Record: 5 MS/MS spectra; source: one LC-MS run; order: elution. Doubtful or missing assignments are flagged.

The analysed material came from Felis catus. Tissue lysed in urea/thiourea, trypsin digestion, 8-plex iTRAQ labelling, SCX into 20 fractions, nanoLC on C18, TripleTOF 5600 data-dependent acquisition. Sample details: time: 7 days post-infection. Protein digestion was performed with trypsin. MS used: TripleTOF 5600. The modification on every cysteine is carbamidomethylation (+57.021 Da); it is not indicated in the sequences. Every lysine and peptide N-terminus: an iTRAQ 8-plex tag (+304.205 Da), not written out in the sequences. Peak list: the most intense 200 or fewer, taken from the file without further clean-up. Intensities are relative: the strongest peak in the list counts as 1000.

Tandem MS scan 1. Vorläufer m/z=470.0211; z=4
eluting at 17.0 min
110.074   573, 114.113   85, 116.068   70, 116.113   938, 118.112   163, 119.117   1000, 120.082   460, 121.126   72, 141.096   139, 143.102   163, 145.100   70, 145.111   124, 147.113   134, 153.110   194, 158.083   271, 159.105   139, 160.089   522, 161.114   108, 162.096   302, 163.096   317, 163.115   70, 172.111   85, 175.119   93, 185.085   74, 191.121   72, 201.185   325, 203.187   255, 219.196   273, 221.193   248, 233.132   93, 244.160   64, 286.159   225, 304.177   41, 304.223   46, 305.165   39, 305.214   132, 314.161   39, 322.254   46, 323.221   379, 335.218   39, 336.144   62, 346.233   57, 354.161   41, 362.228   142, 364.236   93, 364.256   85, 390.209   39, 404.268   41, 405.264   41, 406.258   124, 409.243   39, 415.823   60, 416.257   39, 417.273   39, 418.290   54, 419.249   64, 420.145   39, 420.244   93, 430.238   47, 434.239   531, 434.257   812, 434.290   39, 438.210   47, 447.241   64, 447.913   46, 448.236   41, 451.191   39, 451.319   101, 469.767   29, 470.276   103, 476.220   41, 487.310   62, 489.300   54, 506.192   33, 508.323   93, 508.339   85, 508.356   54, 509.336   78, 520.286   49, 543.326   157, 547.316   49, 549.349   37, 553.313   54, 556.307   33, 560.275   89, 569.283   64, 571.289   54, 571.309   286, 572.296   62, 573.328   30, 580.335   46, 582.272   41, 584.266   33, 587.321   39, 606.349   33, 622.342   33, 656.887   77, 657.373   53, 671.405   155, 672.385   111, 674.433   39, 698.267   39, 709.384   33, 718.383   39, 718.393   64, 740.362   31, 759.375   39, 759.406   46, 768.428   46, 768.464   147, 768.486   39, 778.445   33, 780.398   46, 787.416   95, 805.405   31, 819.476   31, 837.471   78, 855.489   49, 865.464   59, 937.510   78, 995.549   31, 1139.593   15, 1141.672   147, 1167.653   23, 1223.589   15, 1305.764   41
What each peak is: none
Top hit: no reliable match

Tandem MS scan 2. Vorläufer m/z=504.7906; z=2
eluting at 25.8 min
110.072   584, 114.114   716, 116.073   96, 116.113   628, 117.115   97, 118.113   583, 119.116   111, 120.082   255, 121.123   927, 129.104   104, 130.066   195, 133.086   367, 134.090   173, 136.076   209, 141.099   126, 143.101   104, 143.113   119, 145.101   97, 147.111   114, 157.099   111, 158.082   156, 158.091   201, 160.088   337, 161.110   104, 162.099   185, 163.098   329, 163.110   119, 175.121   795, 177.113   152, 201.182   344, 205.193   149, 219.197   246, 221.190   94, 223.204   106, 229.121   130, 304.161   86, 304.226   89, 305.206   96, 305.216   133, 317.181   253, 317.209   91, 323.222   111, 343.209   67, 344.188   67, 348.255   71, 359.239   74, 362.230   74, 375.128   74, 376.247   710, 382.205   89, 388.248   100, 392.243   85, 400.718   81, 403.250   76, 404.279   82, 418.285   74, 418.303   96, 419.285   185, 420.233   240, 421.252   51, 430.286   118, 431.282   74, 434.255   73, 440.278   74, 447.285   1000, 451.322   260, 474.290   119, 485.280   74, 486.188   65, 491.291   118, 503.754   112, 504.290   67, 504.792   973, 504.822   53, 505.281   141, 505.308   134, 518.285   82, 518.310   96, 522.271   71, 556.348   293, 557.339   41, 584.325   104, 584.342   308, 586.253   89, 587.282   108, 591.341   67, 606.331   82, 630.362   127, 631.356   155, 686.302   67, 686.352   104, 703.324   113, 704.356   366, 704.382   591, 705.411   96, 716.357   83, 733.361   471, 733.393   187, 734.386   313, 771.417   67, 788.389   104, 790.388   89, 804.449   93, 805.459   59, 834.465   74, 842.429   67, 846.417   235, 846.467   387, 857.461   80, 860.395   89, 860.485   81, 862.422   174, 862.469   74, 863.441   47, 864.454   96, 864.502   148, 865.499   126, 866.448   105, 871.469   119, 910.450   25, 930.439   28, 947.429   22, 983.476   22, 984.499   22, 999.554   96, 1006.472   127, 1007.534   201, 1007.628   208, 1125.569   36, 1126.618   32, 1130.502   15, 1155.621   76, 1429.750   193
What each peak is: none
Top hit: none found

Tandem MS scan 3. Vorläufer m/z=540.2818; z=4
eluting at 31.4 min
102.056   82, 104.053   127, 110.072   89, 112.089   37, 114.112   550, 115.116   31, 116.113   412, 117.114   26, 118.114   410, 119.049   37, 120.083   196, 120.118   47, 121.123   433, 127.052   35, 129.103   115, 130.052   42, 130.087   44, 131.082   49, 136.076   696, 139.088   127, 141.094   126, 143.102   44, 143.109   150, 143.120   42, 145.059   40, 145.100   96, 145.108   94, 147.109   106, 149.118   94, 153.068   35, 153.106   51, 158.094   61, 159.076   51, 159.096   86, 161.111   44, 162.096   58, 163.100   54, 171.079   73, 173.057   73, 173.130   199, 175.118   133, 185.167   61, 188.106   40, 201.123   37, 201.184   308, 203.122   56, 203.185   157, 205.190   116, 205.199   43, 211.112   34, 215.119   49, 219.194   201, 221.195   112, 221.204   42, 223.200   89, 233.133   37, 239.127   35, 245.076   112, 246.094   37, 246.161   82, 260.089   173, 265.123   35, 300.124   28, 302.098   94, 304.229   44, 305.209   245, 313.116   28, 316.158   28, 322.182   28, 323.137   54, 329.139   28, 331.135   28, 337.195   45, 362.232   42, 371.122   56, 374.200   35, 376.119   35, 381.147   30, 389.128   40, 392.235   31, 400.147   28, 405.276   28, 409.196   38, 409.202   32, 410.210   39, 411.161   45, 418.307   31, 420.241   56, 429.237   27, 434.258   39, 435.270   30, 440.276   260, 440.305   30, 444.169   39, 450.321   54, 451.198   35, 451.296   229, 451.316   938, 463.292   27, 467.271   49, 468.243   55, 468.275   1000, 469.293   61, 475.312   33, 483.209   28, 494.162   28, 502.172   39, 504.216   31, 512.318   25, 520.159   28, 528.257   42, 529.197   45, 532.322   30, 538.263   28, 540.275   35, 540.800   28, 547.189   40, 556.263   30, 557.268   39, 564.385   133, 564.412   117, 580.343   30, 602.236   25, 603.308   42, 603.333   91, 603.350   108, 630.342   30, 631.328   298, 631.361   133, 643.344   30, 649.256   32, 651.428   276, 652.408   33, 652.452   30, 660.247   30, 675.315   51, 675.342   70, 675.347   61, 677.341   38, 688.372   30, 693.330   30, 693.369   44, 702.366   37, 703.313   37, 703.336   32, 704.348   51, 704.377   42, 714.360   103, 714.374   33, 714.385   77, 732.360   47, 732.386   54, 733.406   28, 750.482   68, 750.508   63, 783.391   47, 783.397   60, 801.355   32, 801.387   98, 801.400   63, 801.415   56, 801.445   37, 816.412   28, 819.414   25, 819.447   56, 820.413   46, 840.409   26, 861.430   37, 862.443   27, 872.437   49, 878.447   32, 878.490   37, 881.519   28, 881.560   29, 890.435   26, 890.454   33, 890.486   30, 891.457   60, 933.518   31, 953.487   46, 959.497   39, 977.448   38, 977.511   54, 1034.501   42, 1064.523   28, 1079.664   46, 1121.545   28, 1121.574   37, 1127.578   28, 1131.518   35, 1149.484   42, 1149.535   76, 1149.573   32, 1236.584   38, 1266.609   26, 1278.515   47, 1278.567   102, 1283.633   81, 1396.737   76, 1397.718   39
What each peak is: none
Top hit: unassigned

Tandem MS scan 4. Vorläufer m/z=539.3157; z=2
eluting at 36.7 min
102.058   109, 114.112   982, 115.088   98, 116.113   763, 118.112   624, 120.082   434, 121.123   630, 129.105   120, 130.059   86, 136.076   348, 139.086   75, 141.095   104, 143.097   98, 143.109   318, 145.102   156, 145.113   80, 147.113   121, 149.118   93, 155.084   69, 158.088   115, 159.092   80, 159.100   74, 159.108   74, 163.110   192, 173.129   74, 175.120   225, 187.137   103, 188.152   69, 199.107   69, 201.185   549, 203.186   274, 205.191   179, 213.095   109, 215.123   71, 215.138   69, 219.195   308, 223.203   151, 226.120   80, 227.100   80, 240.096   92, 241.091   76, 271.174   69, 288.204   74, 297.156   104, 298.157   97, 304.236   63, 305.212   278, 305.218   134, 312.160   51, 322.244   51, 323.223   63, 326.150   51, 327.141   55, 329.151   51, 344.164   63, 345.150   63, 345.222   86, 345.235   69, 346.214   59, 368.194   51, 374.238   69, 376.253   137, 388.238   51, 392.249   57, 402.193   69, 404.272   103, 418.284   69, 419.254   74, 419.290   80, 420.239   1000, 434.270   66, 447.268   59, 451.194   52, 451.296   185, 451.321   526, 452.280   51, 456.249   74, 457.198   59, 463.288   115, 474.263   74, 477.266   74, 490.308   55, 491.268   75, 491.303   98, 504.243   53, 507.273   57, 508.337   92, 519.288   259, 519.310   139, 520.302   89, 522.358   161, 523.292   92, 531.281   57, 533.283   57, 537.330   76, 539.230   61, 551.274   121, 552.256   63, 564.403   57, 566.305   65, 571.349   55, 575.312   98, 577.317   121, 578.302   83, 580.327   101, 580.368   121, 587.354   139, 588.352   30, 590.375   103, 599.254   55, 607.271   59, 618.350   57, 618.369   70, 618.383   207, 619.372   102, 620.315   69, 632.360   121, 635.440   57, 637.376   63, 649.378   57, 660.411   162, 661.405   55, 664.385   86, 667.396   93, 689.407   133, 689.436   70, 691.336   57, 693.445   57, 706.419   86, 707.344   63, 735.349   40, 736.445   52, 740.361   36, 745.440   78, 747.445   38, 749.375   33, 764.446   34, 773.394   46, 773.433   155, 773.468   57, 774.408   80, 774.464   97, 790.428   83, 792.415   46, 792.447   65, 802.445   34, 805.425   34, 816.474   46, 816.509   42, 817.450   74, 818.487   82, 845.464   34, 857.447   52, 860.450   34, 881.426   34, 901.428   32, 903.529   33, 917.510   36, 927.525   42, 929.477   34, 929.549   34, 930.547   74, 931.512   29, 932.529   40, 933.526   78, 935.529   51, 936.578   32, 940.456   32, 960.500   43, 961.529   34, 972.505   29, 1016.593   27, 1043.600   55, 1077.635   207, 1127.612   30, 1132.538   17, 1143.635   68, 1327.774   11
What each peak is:
m/z 175.120: y1
m/z 288.204: y2
m/z 474.263: y4
m/z 587.354: y5
m/z 420.239: b1
m/z 790.428: b5
m/z 271.174: y2-NH3
m/z 456.249: y4-H2O
m/z 392.249: a1
m/z 463.288: a2
m/z 305.212: whole tag
m/z 114.112: reporter ion
m/z 116.113: reporter ion
m/z 118.112: reporter ion
m/z 588.352: y5 13C
Top hit: DALDALR, 0.60

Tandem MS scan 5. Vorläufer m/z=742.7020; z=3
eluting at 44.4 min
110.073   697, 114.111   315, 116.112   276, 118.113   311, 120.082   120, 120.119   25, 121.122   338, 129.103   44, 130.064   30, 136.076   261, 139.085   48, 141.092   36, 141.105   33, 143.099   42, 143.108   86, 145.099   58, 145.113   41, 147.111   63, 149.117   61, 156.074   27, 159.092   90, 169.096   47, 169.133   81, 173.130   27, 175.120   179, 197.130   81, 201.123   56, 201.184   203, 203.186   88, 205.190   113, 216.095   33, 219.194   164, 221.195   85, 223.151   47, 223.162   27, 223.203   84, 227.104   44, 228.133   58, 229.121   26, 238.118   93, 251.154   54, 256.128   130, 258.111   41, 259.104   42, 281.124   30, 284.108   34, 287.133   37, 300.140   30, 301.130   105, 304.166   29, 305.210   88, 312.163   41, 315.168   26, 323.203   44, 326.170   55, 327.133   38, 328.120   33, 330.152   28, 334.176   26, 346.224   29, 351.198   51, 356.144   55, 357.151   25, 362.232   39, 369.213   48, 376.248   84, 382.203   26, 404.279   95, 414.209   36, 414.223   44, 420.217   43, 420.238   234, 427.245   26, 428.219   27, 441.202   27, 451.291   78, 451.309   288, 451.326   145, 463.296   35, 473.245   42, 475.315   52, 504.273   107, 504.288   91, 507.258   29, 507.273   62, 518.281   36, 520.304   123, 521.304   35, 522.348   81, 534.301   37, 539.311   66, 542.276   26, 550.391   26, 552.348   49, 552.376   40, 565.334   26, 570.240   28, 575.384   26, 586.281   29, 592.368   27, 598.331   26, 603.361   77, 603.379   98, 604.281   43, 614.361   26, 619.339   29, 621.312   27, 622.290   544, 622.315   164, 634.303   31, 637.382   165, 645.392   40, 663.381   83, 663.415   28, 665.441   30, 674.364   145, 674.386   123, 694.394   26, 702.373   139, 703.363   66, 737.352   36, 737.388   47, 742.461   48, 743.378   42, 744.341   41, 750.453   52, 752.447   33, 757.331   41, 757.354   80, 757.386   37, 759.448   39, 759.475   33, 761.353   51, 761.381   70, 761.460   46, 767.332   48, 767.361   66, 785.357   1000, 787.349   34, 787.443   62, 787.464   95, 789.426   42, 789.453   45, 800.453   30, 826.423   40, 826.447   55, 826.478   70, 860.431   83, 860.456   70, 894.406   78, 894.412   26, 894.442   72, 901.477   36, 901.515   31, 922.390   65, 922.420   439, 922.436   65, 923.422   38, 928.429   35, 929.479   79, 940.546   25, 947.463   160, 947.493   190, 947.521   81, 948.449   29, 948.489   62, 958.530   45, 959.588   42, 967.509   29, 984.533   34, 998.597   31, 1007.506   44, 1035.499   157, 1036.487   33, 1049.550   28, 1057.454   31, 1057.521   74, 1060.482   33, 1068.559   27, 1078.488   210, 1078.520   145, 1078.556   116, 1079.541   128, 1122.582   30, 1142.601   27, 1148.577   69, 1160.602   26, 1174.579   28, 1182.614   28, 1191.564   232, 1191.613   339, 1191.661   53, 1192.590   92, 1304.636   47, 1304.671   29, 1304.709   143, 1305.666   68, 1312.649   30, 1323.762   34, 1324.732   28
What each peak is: none
Top hit: no peptide assigned